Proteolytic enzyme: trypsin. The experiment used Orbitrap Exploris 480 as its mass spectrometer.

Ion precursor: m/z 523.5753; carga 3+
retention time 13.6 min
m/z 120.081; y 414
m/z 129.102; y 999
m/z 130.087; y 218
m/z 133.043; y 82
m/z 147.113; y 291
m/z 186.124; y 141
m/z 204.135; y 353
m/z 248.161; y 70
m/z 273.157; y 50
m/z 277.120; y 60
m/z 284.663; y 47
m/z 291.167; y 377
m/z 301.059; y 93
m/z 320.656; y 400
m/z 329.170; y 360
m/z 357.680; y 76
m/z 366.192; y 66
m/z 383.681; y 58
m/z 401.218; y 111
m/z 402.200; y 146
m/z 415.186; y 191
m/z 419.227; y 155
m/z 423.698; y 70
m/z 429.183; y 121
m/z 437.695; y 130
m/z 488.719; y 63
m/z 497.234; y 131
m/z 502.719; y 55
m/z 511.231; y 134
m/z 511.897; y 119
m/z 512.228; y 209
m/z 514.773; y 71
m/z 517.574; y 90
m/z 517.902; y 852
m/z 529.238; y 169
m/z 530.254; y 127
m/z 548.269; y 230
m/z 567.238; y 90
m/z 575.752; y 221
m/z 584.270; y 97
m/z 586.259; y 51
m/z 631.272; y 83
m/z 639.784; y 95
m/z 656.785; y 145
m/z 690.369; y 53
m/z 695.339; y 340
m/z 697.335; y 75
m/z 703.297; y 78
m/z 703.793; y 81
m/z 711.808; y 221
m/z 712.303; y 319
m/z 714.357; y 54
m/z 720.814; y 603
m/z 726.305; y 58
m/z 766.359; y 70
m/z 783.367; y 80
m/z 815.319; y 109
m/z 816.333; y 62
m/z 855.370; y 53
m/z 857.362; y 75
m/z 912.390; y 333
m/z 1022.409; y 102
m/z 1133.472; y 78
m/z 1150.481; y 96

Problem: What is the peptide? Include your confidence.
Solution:
1. KQREN(deam)GC(cam)FEQSGK	0.85
2. KQ(deam)RENGC(cam)FEQSGK	0.05

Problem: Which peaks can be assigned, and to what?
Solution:
  120.081 b2-H2O(2+)
  129.102 y1-H2O
  130.087 y1-NH3
  133.043 imm. C(cam)
  147.113 y1
  186.124 y2-H2O
  204.135 y2
  273.157 y3-H2O
  277.120 FE internal
  291.167 y3
  320.656 b5-NH3(2+)
  329.170 b5(2+)
  357.680 b6(2+)
  401.218 y4-H2O
  402.200 y4-NH3
  419.227 y4
  429.183 b7-NH3(2+)
  437.695 b7(2+)
  502.719 b8-NH3(2+)
  511.231 b8(2+)
  517.574 precursor-H2O(3+)
  517.902 precursor-NH3(3+)
  529.238 QREN(deam) internal
  530.254 y5-H2O
  548.269 y5
  567.238 b9-NH3(2+)
  575.752 b9(2+)
  631.272 b10-NH3(2+)
  639.784 b10(2+)
  656.785 y11(2+)
  695.339 y6
  703.297 b12-NH3(2+)
  703.793 b12-NH3(2+) M+1
  711.808 b12(2+)
  712.303 y12-NH3(2+)
  714.357 b6
  720.814 y12(2+)
  855.370 y7
  857.362 b7-NH3
  912.390 y8
  1133.472 b9-NH3